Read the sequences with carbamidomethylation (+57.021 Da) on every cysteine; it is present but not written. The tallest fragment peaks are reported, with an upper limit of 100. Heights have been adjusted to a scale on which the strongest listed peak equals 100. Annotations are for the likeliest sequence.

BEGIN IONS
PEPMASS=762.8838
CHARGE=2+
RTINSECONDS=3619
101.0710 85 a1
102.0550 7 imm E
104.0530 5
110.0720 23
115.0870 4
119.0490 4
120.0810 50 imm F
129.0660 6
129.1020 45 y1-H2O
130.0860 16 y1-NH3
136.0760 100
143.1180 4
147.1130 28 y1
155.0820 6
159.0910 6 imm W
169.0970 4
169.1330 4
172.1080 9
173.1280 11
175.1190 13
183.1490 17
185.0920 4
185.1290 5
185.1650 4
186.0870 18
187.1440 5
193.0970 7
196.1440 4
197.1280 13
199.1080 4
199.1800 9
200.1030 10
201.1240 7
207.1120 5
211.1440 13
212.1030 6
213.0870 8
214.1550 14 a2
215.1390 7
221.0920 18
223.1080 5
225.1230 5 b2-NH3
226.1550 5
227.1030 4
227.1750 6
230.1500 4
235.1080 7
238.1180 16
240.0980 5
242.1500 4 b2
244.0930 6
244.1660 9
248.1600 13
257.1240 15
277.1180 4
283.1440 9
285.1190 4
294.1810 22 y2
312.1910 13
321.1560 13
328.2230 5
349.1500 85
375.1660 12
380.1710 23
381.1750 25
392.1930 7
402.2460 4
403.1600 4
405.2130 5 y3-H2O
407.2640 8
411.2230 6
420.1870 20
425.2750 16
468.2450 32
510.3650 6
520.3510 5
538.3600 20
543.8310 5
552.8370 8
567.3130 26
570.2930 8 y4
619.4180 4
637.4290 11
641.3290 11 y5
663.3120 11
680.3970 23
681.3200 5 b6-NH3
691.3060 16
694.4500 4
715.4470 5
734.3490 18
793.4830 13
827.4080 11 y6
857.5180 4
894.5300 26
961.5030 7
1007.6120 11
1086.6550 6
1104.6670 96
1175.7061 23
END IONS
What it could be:
#1 QLDQNVWAFEFK (90%)
Formula: C72H101N17O20; Error: +8.0 ppm; Observed mass: 1523.753 Da

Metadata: Digestion protease: trypsin. The peptides were measured on Q Exactive HF-X.